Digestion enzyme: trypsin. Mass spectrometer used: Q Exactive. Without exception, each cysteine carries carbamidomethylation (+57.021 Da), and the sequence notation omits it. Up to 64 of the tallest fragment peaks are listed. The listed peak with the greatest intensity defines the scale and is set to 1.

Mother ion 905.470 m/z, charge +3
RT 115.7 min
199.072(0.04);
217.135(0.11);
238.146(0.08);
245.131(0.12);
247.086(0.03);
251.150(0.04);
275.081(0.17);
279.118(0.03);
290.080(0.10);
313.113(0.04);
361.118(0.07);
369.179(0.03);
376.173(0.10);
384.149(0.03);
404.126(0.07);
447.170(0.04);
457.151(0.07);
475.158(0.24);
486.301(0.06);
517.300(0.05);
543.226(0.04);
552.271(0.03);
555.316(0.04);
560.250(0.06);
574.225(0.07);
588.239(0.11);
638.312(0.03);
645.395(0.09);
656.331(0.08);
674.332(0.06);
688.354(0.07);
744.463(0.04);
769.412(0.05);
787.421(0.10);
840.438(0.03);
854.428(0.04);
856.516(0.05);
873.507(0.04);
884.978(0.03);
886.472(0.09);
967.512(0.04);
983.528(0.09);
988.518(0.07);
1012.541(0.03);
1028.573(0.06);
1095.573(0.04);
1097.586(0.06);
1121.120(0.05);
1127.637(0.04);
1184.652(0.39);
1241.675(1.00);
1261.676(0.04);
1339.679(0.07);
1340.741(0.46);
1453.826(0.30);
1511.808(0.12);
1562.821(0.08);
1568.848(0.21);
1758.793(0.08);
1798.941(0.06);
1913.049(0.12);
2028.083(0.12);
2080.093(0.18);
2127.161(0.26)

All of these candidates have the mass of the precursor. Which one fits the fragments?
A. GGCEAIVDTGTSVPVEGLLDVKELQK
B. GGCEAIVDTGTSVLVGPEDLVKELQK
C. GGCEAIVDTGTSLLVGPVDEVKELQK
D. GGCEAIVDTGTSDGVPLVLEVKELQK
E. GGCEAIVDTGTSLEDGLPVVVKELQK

GGCEAIVDTGTSLLVGPVDEVKELQK, option C. Matches (b and y ions) = 10 for A, 10 for B, 16 for C, 11 for D and 11 for E.

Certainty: 0.99
Peak annotations:
247.086: a3+
275.081: b3+
290.080: int(CE)
361.118: int(CEA)
369.179: int(GPVD)
404.126: b4+
457.151: b5-H2O+
475.158: b5+
517.300: y4+
560.250: a6+
588.239: b6+
645.395: y5+
744.463: y6+
873.507: y7+
988.518: y8+
1184.652: y10+
1241.675: y11+
1340.741: y12+
1453.826: y13+
1913.049: y18+
2028.083: y19+
2127.161: y20+